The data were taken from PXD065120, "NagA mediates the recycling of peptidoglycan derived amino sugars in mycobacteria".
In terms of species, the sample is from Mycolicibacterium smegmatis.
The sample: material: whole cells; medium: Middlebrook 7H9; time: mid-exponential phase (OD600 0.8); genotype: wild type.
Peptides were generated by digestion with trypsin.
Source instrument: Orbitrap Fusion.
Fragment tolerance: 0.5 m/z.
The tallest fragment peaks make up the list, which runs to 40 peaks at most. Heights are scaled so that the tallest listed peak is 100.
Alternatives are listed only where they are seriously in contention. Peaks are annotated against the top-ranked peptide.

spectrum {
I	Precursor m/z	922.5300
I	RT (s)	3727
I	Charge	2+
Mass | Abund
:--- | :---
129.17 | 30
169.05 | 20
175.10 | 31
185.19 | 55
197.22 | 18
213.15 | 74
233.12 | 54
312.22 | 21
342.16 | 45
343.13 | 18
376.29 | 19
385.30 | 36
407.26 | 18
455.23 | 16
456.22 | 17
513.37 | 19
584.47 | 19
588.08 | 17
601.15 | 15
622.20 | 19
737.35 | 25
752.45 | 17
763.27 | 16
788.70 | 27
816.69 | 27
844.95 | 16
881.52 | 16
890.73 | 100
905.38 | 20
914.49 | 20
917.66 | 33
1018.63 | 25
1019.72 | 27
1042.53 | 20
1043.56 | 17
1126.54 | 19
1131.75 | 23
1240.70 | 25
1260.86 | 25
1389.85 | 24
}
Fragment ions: [(175.10, "y1"), (185.19, "a2"), (213.15, "b2"), (342.16, "b3"), (385.30, "y3"), (455.23, "b4"), (513.37, "y4"), (584.47, "b5"), (788.70, "y6"), (816.69, "y13^2"), (917.66, "y7"), (1018.63, "y8"), (1131.75, "y9"), (1260.86, "y10"), (1389.85, "y11")]
Potential peptides:
- VIEIEELTEFKKPIR	very high
Mods: none; Molecular formula: C85H142N20O25; Calculated mass: 1843.0455 Da; Precursor error: -0.0 ppm; Cleavages seen: 11 of 14; Source protein: Phenylalanine--tRNA ligase beta subunit (pheT, I7G3K9); Observed mass: 1843.045 Da